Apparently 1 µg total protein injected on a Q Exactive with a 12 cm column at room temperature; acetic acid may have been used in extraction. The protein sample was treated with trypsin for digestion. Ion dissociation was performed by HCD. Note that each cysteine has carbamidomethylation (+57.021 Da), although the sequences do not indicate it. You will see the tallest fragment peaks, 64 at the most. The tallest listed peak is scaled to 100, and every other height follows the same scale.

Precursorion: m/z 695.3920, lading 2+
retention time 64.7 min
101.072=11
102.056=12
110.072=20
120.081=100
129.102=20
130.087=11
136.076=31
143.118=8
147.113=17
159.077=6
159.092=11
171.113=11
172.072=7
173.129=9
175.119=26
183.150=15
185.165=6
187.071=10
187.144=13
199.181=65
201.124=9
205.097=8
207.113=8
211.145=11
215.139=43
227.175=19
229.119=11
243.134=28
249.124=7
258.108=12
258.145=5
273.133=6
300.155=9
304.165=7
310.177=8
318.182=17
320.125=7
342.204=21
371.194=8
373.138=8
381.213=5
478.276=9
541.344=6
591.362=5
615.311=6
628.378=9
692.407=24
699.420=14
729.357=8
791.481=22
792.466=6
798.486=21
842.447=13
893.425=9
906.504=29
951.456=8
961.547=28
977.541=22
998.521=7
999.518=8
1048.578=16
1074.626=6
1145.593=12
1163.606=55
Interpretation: LIDAADVTIFGVR (0.99)
Monoisotopic mass: 1388.7664 Da
Error: +2.2 ppm
Intensity explained: 59%
Bond coverage: 9 of 12
Measured neutral mass: 1388.769 Da
Stretches of unproven order: F10-V12
Peak assignments: immonium F at 120.081, a2+ at 199.181, y11+ at 1163.606, internal TI at 215.139, y8+ at 906.504, y1+ at 175.119, y6+ at 692.407, y7+ at 791.481, y9+ at 977.541, b3+ at 342.204, b2+ at 227.175, internal IFG at 318.182, y10+ at 1048.578, internal TI-CO at 187.144, internal DAA at 258.108, y11-H2O+ at 1145.593, internal ID at 229.119, internal DA at 187.071, internal IDA at 300.155, internal VT-CO at 173.129, y4+ at 478.276, internal VT at 201.124, internal FG at 205.097, internal IDAA at 371.194, internal DAAD at 373.138, internal FGV at 304.165, internal DA-CO at 159.077, y5+ at 591.362